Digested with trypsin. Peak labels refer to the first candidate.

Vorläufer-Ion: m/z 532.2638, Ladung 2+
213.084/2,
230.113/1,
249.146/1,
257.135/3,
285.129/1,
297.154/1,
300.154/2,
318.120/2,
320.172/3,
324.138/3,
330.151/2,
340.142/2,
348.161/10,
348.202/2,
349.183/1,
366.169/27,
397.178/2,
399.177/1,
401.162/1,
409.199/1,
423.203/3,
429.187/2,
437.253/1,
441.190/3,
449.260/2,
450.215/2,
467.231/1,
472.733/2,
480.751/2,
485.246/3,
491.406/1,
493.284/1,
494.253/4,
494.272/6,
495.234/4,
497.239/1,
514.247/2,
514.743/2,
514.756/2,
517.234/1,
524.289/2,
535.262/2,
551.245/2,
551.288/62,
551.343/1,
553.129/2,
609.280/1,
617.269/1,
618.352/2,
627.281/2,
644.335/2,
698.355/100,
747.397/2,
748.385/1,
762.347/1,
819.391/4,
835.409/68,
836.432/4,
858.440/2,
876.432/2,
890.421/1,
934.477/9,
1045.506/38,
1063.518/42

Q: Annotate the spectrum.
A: y3 (437.253), y4 (494.272), y5 (551.288), y6 (698.355), y7 (835.409), y8 (934.477), b3 (366.169), b6 (627.281), b3-H2O (348.161), b4-H2O (495.234), b6-H2O (609.280), prec (1063.518), HF-CO internal (257.135), HF internal (285.129), HFGG internal (399.177)

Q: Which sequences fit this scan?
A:
* EVHFGGYVR - 0.99

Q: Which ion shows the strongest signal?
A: The signal at m/z 698.355 corresponds to y6, namely the last 6 residues (FGGYVR), charge 1+.

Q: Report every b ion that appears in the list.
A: b3 and b6.

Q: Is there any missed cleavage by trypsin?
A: None were missed.

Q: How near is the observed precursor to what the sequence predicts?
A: Calculated m/z 532.2696 implies an error of -10.9 ppm.